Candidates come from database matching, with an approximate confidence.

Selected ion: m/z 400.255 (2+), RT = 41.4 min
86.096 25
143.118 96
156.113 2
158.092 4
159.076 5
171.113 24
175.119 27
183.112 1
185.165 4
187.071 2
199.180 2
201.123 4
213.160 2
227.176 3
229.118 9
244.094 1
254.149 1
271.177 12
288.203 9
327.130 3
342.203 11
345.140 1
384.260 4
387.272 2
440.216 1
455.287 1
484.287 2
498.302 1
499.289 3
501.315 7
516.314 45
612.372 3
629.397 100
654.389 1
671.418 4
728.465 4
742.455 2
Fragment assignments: [(175.119, "y1 +R"), (288.203, "y2 +L"), (516.314, "y4 +DL"), (629.397, "y5 +L"), (728.465, "y6 +V"), (171.113, "b2 +AV"), (158.092, "y1-NH3"), (271.177, "y2-NH3"), (384.260, "y3-NH3"), (498.302, "y4-H2O"), (499.289, "y4-NH3"), (612.372, "y5-NH3"), (143.118, "a2"), (185.165, "internal-VL-CO"), (199.180, "internal-LL-CO"), (201.123, "internal-LD-CO"), (213.160, "internal-VL"), (227.176, "internal-LL"), (229.118, "internal-LD"), (342.203, "internal-LDL"), (455.287, "internal-LDLL"), (86.096, "immonium L/I")]
Candidates, best first:
* AVLDLLR | weak, 60%
* AVLDILR | very weak, 35%
Leucine and isoleucine cannot be told apart here.

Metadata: Sample species: Saccharomyces cerevisiae. RNase I-digested lysates; anti-FLAG immunopurification of ribosomes; sucrose cushion pelleting; short SDS-PAGE, in-gel trypsin digestion; nanoLC C18 reversed-phase, 60 min gradient; data-dependent HCD MS/MS on Orbitrap Fusion Lumos or Q Exactive. Recorded for this sample: method: Orbitrap Fusion Lumos, C-terminal FLAG tag dataset. Proteins were cut into peptides with trypsin.